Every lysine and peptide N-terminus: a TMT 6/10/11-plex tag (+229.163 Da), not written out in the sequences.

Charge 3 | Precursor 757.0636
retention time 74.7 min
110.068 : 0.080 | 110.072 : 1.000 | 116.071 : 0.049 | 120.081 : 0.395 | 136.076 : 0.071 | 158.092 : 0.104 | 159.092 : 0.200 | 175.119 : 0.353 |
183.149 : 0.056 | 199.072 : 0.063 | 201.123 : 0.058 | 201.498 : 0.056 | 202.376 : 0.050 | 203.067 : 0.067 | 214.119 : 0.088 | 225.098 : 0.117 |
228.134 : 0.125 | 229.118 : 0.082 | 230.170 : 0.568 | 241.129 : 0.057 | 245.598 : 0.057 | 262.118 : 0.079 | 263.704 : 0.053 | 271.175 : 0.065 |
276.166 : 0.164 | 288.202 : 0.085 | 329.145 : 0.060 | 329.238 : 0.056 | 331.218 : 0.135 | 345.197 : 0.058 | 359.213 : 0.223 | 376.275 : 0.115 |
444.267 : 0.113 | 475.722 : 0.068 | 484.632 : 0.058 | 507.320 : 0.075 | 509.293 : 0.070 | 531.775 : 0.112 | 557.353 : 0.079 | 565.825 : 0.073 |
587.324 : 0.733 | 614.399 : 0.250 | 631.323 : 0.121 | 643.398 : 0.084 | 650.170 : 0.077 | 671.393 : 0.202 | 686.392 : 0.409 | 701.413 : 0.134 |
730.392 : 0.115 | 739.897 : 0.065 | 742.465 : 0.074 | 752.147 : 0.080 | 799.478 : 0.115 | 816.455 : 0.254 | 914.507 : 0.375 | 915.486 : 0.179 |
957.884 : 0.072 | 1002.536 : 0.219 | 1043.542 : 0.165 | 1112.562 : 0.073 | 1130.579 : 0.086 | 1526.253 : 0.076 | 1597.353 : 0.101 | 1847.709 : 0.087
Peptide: ELDVLDESHWSDVNLLR, probability 0.99
Formula: C97[13C]4H158N25[15N]O33 | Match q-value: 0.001 | Protein match: NAD-dependent epimerase/dehydratase domain-containing protein (KIW84_033836, A0A9D4Y2E9) | Location: 139-155 | Species: Pisum sativum | Observed mass: 2268.169 Da | Order taken from the database: L2-D3, S11-D12, V13-L15
Annotation: 110.072 (immonium H) | 587.324 (b3) | 230.170 (intact tag) | 686.392 (b4) | 914.507 (b6) | 175.119 (y1) | 816.455 (y7) | 614.399 (y5) | 359.213 (b1) | 1002.536 (y8) | 159.092 (immonium W) | 1043.542 (b7) | 331.218 (a1) | 228.134 (internal-NL) | 225.098 (internal-SH) | 799.478 (b5) | 158.092 (y1-NH3) | 214.119 (internal-VN) | 1130.579 (b8) | 288.202 (y2) | 229.118 (internal-LD) | 1112.562 (b8-H2O) | 203.067 (internal-SD) | 271.175 (y2-NH3) | 329.145 (internal-DVN) | 201.123 (internal-LD-CO)

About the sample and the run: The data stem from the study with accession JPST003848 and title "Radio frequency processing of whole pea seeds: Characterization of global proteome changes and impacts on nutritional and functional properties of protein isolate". The origin of the sample is Lathyrus oleraceus subsp. oleraceus. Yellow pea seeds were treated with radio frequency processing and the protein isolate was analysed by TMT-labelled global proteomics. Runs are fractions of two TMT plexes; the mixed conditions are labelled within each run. The sample: material: seed protein isolate. The protein sample was treated with trypsin for digestion. The measurements used Q Exactive as the mass spectrometer and HCD for fragmentation.